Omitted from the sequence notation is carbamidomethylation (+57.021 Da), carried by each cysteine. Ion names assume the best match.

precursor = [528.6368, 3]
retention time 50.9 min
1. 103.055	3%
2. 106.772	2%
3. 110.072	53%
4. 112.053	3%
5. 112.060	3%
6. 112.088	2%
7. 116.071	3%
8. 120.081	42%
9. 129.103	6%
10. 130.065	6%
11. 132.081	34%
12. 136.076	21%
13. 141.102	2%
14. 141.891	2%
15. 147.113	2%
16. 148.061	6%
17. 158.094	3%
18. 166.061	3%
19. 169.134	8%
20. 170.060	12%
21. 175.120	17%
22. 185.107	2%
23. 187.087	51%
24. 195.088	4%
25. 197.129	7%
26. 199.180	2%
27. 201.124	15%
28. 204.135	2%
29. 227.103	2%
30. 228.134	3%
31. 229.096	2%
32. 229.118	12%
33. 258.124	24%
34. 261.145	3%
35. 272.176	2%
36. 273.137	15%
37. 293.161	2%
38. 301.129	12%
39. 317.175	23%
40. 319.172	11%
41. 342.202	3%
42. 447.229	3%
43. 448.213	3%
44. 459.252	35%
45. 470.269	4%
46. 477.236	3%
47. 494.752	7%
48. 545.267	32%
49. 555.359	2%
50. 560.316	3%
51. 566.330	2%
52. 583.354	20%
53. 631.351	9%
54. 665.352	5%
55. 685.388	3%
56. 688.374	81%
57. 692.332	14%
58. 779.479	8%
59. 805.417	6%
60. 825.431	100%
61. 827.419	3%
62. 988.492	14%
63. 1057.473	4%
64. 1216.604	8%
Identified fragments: {"y1": 175.120, "y3": 319.172, "y4": 448.213, "y5": 545.267, "y5^2": 273.137, "y6": 692.332, "y7": 805.417, "b4": 470.269, "b5": 583.354, "b7": 779.479, "y1-NH3": 158.094, "b5-NH3": 566.330, "a5": 555.359, "imm R-NH3": 112.088, "imm F": 120.081}
Suggested sequence: KNNLIPVIFPEGSR
Confidence: firm
Other contenders: none close
Mods: none
Calculated mass: 1582.8831 Da
Error: +3.4 ppm
Matched intensity: 22%
Bonds covered: 8 of 13
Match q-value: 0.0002
From protein: Acyltransferase (TPE_1689, S6A478)
Residues: 147-160
Observed mass: 1582.889 Da

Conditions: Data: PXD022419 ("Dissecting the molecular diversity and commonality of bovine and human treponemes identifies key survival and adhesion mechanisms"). Conditions of this sample: organism: Treponema pedis; material: cell pellet. The protease used was trypsin. The instrument in this experiment was Q Exactive.